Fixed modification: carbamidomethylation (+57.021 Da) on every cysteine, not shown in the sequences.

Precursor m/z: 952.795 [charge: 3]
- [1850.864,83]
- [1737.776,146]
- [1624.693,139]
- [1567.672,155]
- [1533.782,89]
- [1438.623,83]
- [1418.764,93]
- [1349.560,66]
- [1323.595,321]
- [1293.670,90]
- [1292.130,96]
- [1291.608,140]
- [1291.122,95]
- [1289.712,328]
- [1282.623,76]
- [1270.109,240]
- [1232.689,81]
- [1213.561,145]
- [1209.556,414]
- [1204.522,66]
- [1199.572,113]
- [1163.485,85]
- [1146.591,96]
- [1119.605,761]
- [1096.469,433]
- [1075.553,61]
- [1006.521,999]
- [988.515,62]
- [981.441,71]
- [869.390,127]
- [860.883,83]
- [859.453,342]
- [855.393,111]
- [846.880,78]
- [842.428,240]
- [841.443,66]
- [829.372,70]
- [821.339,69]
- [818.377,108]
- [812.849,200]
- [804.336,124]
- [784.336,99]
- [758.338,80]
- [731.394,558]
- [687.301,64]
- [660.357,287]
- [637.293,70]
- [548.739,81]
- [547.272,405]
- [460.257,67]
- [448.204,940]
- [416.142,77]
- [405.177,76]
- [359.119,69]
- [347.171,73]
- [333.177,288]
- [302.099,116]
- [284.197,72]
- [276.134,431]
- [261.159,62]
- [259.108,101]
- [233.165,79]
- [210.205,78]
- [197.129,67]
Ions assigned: y3 at 333.177, y4 at 448.204, y5 at 547.272, y6 at 660.357, y7 at 731.394, y8 at 859.453, y9 at 1006.521, y10 at 1119.605, y11 at 1232.689, y12 at 1289.712, y13 at 1418.764, y14 at 1533.782, b2 at 276.134, b3 at 405.177, b6 at 818.377, b7 at 981.441, b8 at 1096.469, b8 2+ at 548.739, b9 at 1209.556, b10 at 1323.595, b11 at 1438.623, b12 at 1567.672, b12 2+ at 784.336, b13 at 1624.693, b13 2+ at 812.849, b14 at 1737.776, b14 2+ at 869.390, b15 at 1850.864, b22 2+ at 1291.122, y8-H2O at 841.443, y8-NH3 at 842.428, y9-H2O at 988.515, b2-NH3 at 259.108, b13-NH3 2+ at 804.336, b14-NH3 2+ at 860.883, internal LF-CO at 233.165, internal LF at 261.159, internal GLL at 284.197, internal N[Deamidated]EG at 302.099, internal FQA at 347.171, internal NN[Deamidated]E at 359.119, internal NN[Deamidated]EG at 416.142, internal LFQA at 460.257
Peptide matches:
1) FQEQERYDINN[Deamidated]EGLLFQALVN[Deamidated]GEK, confident
Molecular formula: C126H190N32O44; Calculated monoisotopic mass: 2855.3614 Da; Bonds covered: 19 of 23; Source protein: DUF1488 domain-containing protein (H16_A1365, Q0KBX0); Position in protein: 5-28; Organism: Cupriavidus necator

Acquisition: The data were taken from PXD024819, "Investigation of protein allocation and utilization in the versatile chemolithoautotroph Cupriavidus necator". Derived from Cupriavidus necator H16. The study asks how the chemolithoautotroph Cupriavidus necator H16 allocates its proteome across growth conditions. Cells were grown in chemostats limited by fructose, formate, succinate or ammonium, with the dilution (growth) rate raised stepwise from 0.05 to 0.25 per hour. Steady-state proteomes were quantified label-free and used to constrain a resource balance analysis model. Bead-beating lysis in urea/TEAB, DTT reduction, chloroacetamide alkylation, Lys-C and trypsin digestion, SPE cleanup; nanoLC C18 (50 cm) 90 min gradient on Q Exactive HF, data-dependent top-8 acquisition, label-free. Sample conditions: strain: H16 (DSM 428); genome: GCA_000009285.2; material: whole cells; setting: chemostat steady state; medium: minimal medium, ammonium limitation (fructose carbon source); dilution rate: 0.25 per hour. Peptides were generated by digestion with trypsin. Which instrument and fragmentation? Q Exactive HF and HCD.